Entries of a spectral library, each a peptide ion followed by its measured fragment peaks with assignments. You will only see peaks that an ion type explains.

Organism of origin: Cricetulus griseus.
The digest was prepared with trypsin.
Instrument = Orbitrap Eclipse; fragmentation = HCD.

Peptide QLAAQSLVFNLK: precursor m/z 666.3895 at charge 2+
657.383: 100 [precursor-H2O²⁺]
1090.625: 65 [y10]
820.493: 54 [y7]
214.155: 45 [a2]
120.081: 43 [imm F]
201.124: 41 [int. SL]
1019.589: 35 [y9]
521.310: 35 [y4]
296.161: 35 [b3-NH3]
948.552: 29 [y8]
242.150: 28 [b2]
129.102: 23 [y1-H2O]
620.378: 21 [y5]
147.113: 21 [y1]
374.240: 20 [y3]
313.188: 20 [b3]
367.198: 18 [b4-NH3]
931.527: 16 [y8-NH3]
733.462: 16 [y6]
224.140: 12 [b2-H2O]
260.197: 10 [y2]
228.135: 10 [int. NL]
130.086: 9 [y1-NH3]
173.129: 8 [int. SL-CO]
366.215: 8 [b4-H2O]
295.177: 8 [b3-H2O]
793.457: 7 [b8-H2O]
200.140: 7 [int. NL-CO]
225.124: 7 [b2-NH3]
200.104: 7 [int. AQ]
357.214: 7 [y3-NH3]
384.225: 6 [b4]
465.775: 6 [y8-H2O²⁺]
581.304: 6 [b6-H2O]
Chance of being right: 0.99

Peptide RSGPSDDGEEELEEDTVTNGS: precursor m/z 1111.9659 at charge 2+
1159.453: 100 [b11]
1401.578: 88 [b13]
1272.536: 84 [b12]
715.302: 69 [b7]
1846.766: 51 [b17+i]
1030.410: 51 [b10]
1530.621: 48 [b14]
1645.651: 46 [b15]
216.098: 46 [int. TN]
378.162: 45 [y4]
360.152: 43 [y4-H2O]
901.368: 43 [b9]
361.136: 41 [y4-NH3]
1845.765: 40 [b17]
600.275: 39 [b6]
864.847: 37 [b16-H2O²⁺]
874.355: 33 [b16²⁺+i]
1746.696: 27 [b16]
580.230: 26 [b11²⁺]
1817.771: 26 [a17]
873.852: 25 [b16²⁺]
701.293: 25 [b13²⁺]
328.114: 21 [int. EDT-H2O]
636.771: 20 [b12²⁺]
273.119: 19 [int. TNG]
277.114: 18 [y3]
1728.688: 17 [b16-H2O]
172.072: 15 [int. NG]
823.328: 15 [b15²⁺]
766.316: 15 [b14²⁺+i]
244.140: 14 [b2]
217.082: 13 [int. DT]
259.092: 13 [int. EE]
460.205: 13 [y5-NH3]
1244.542: 13 [a12]
1131.461: 13 [a11]
974.411: 13 [b18²⁺+i]
259.104: 13 [y3-H2O]
201.123: 13 [int. TV]
241.082: 13 [int. EE-H2O]
346.125: 13 [int. EDT]
356.109: 12 [int. EED-H2O]
765.815: 12 [b14²⁺]
243.134: 12 [int. EL]
372.178: 12 [int. EEL]
1373.585: 11 [a13]
199.071: 11 [int. DT-H2O]
1828.761: 11 [b17-H2O+i]
260.088: 10 [y3-NH3]
692.288: 10 [b13-H2O²⁺]
1059.441: 10 [b20²⁺]
1502.630: 10 [a14]
914.882: 10 [b17-NH3²⁺]
417.199: 9 [int. DTVT]
973.911: 9 [b18²⁺]
374.120: 9 [int. EED]
772.324: 8 [b8]
1254.526: 8 [b12-H2O]
477.230: 8 [y5]
487.204: 8 [int. LEED]
964.905: 8 [b18-H2O²⁺]
1827.751: 8 [b17-H2O]
756.810: 8 [b14-H2O²⁺]
485.248: 8 [b5]
571.228: 7 [b11-H2O²⁺]
302.171: 7 [int. TVT]
914.381: 7 [b17-H2O²⁺]
1141.441: 7 [b11-H2O]
173.128: 7 [int. TV-CO]
1002.412: 6 [a10]
923.385: 6 [b17²⁺]
475.168: 6 [int. EEDT]
459.220: 6 [y5-H2O]
Chance of being right: 0.99

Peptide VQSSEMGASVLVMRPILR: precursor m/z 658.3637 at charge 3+
873.475: 100 [y16²⁺]
656.401: 19 [y12²⁺]
721.922: 17 [y13²⁺]
228.135: 15 [b2]
829.959: 15 [y15²⁺]
786.443: 10 [y14²⁺]
175.119: 7 [y1]
211.108: 7 [b2-NH3]
928.992: 7 [y17-NH3²⁺]
937.496: 5 [y17²⁺]
864.467: 4 [y16-H2O²⁺]
216.098: 3 [int. GAS]
592.372: 2 [y10²⁺]
652.354: 2 [precursor-H2O³⁺]
627.891: 2 [y11²⁺]
315.167: 2 [b3]
Chance of being right: 0.99

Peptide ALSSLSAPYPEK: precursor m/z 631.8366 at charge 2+
536.273: 100 [y4]
791.395: 75 [y7]
129.102: 64 [y1-H2O]
1078.544: 63 [y10]
373.209: 59 [y3]
157.134: 58 [a2]
147.113: 48 [y1]
185.129: 34 [b2]
136.076: 26 [imm Y]
991.512: 24 [y9]
704.363: 23 [y6]
130.086: 23 [y1-NH3]
904.480: 20 [y8]
341.183: 15 [b4-H2O]
390.167: 14 [int. YPE]
270.146: 13 [int. LSS-H2O]
272.161: 8 [b3]
254.151: 7 [b3-H2O]
454.267: 7 [b5-H2O]
359.194: 7 [b4]
288.156: 6 [int. LSS]
Chance of being right: 0.99

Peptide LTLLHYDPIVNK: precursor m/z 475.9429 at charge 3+
136.076: 100 [imm Y]
129.102: 40 [y1-H2O]
187.144: 37 [a2]
493.259: 28 [y8²⁺]
147.113: 27 [y1]
606.346: 26 [y10²⁺]
570.362: 25 [y5]
656.868: 20 [y11²⁺]
261.157: 20 [y2]
215.139: 19 [b2]
130.086: 15 [y1-NH3]
848.452: 15 [y7]
549.802: 10 [y9²⁺]
360.225: 10 [y3]
244.130: 9 [y2-NH3]
985.511: 8 [y8]
364.235: 8 [int. LLH]
416.157: 8 [int. HYD]
197.129: 7 [b2-H2O]
685.389: 6 [y6]
953.510: 6 [b8]
838.441: 5 [b7-H2O]
465.283: 5 [int. TLLH]
310.213: 4 [b3-H2O]
Chance of being right: 0.99

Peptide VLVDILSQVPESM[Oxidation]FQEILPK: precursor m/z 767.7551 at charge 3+
667.838: 100 [y11²⁺]
1334.667: 91 [y11]
244.166: 79 [y2]
213.160: 35 [b2]
540.341: 32 [b5]
185.165: 31 [a2]
868.515: 30 [b8]
357.250: 28 [y3]
1270.668: 28 [y11-CH4SO]
441.272: 25 [int. LVDI]
1108.573: 21 [y9]
653.424: 21 [b6]
967.584: 20 [b9]
874.505: 19 [y7]
427.256: 19 [b4]
328.188: 16 [int. LVD]
227.103: 15 [int. PE]
216.098: 14 [int. SQ]
315.167: 13 [int. SQV]
727.436: 12 [y6]
428.254: 10 [int. LSQV]
850.504: 10 [b8-H2O]
658.833: 10 [y11-H2O²⁺]
512.346: 9 [a5]
226.155: 9 [y2-H2O]
736.298: 8 [int. PESM[Oxidation]FQ]
342.203: 8 [int. DIL]
635.839: 8 [y11-CH4SO²⁺]
717.874: 7 [y12²⁺+i]
599.378: 7 [y5]
1237.612: 7 [y10]
314.135: 7 [int. PES]
717.374: 7 [y12²⁺]
199.108: 7 [int. PE-CO]
1021.541: 7 [y8]
329.184: 7 [int. LSQ]
1044.574: 6 [y9-CH4SO]
740.458: 6 [b7]
470.335: 6 [y4]
1433.737: 6 [y12]
201.124: 5 [int. LS]
1316.657: 5 [y11-H2O]
722.446: 5 [b7-H2O]
461.171: 5 [int. PESM[Oxidation]]
311.172: 4 [int. LSQ-H2O]
312.229: 4 [b3]
229.119: 4 [int. DI]
227.176: 4 [int. IL]
608.240: 4 [int. PESM[Oxidation]F]
522.330: 4 [b5-H2O]
228.135: 4 [int. QV]
296.125: 4 [int. PES-H2O]
950.569: 3 [b9-H2O+i]
200.140: 3 [int. QV-CO]
949.574: 3 [b9-H2O]
Chance of being right: 0.99